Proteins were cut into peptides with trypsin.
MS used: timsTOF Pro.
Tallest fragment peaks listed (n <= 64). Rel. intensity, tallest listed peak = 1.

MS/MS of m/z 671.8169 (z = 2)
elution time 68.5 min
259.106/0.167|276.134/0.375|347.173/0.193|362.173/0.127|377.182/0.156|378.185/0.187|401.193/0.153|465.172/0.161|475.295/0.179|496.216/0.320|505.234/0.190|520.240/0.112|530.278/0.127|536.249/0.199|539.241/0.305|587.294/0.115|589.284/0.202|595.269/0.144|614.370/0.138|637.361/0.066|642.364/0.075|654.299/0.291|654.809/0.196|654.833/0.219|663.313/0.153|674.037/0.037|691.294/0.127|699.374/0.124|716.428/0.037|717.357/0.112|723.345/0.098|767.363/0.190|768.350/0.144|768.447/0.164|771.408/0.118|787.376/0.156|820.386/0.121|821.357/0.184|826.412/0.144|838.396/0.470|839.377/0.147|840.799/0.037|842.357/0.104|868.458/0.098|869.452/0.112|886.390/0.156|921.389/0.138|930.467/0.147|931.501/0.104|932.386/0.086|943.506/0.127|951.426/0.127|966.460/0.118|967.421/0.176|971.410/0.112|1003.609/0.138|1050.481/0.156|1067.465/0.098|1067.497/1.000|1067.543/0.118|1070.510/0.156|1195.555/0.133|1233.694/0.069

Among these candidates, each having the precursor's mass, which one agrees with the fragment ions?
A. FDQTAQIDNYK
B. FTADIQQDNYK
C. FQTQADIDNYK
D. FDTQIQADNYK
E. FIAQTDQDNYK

Best fit: C

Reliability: 0.99
Marked peaks: y4 539.241, y6 767.363, y7 838.396, y8 966.460, y9 1067.497, y10 1195.555, b2 276.134, b3 377.182, b4 505.234, b6 691.294, y7-H2O 820.386, y7-NH3 821.357, y9-NH3 1050.481, y10-H2O 2+ 589.284, b2-NH3 259.106, b7-NH3 787.376, p-NH3 2+ 663.313